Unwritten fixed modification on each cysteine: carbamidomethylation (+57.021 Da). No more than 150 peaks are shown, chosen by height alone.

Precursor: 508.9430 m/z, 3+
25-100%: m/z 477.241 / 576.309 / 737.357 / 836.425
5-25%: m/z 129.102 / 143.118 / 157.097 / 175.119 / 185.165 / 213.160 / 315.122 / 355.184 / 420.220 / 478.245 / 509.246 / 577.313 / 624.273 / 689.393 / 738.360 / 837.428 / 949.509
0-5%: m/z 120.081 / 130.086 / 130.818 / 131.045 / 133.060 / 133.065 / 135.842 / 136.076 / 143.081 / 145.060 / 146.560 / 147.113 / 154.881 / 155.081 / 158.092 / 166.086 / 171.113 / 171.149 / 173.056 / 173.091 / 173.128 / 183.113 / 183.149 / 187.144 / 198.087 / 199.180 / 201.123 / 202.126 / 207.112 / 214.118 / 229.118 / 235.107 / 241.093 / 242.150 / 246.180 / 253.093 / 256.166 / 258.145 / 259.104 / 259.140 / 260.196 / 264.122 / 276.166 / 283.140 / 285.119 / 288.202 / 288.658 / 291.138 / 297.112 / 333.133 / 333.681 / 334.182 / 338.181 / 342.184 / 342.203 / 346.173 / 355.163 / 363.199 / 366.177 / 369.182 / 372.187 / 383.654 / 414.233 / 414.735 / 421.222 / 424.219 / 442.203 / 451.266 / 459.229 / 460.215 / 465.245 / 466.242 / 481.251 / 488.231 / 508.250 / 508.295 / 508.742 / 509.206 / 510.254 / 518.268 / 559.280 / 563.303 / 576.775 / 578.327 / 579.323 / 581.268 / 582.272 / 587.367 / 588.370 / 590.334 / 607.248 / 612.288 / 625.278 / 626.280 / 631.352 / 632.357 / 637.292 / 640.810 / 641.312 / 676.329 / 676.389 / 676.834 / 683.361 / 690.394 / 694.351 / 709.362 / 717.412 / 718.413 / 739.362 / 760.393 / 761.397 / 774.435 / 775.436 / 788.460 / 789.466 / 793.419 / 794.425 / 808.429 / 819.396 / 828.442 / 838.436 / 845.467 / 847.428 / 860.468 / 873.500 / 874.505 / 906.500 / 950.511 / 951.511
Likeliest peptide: [+43.0058]-SQIHDIVLVGGSTR
Confidence in the match: 0.90
Runners-up: none close
Chemical formula: C64H109N21O22; Monoisotopic mass: 1523.8056 Da; Mass error: +1.0 ppm; Intensity explained: 69%
Fragment annotation: 129.102 int VG-CO, 131.045 b1, 145.060 int GS, 157.097 int VG, 158.092 y1-NH3, 175.119 y1, 185.165 int IV-CO, 201.123 int DI-CO, 202.126 int DI-CO iso1, 213.160 int IV, 214.118 int VGG, 229.118 int DI, 241.093 b2-H2O, 242.150 int QI, 253.093 int HD, 259.104 b2, 259.140 y2-NH3, 276.166 y2, 288.658 y6^2, 346.173 y3-NH3, 355.163 b3-NH3, 363.199 y3, 366.177 int IHD, 369.182 b6^2, 372.187 b3, 420.220 y4, 421.222 y4 iso1, 459.229 y5-H2O, 460.215 y5-NH3, 465.245 int HDIV, 477.241 y5, 478.245 y5 iso1, 559.280 y6-NH3, 576.309 y6, 577.313 y6 iso1, 607.248 b5-NH3, 624.273 b5, 625.278 b5 iso1, 626.280 b5 iso2, 689.393 y7, 690.394 y7 iso1, 709.362 a6, 737.357 b6, 738.360 b6 iso1, 739.362 b6 iso2, 788.460 y8, 789.466 y8 iso1, 808.429 a7, 819.396 b7-NH3, 836.425 b7, 837.428 b7 iso1, 838.436 b7 iso2, 949.509 b8, 950.511 b8 iso1, 951.511 b8 iso2

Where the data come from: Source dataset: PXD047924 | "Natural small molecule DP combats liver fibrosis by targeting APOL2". Sample origin: Homo sapiens. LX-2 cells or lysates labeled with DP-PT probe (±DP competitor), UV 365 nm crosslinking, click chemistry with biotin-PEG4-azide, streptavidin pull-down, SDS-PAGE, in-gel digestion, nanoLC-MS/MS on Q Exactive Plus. The digestion used trypsin. For these spectra the fragmentation method was HCD.